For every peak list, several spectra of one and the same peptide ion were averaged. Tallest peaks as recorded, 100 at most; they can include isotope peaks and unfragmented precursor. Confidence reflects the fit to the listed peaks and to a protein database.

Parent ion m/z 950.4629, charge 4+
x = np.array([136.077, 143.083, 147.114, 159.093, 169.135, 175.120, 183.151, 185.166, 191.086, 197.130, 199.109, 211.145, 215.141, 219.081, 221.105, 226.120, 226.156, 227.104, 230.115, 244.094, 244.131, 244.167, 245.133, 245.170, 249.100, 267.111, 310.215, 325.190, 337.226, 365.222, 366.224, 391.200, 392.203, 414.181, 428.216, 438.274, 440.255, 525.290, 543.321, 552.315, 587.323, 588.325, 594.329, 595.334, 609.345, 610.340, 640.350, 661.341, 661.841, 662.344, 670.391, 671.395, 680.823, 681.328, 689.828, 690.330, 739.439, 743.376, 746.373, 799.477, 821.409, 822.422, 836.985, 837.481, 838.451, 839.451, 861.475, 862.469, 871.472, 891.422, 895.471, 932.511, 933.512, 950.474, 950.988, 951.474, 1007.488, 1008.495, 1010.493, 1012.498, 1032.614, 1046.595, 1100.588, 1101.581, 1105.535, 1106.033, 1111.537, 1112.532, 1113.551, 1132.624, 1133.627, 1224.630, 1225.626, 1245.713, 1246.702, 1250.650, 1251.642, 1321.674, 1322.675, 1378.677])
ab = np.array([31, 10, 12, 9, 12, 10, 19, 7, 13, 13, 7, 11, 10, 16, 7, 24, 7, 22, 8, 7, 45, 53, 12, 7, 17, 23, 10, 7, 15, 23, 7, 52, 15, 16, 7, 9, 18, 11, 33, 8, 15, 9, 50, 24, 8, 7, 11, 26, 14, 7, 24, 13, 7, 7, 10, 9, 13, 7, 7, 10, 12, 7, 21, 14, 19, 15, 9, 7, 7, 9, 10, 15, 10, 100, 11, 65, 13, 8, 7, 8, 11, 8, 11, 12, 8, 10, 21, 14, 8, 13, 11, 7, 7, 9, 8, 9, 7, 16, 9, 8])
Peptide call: EHFFGKYPETAALVADWTDEQIWALNRGGHDPK (prob. 0.90)
Modified residues: none; Molecular formula: C174H248N46O51; Matched intensity: 29%; Bonds covered: 7 of 32; Protein: Pyruvate dehydrogenase E1 component (aceE, P0AFG8)
Fragment assignments: imm Y 136.077, y1 147.114, imm W 159.093, internal-TAA-H2O 226.120, y2-H2O 226.156, internal-TAA 244.131, y2 244.167, internal-TAA isotope 245.133, y2 isotope 245.170, b2-H2O 249.100, b2 267.111, b3 414.181, b12-H2O^2+ 680.823, b12-NH3^2+ 681.328, b12^2+ 689.828, b12^2+ isotope 690.330, b6 746.373, b15-H2O^2+ 822.422, b7-H2O 891.422, p^4+ 950.474, y11 1250.650, y11 isotope 1251.642

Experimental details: Biological source: Escherichia coli. Acquired with HCD fragmentation.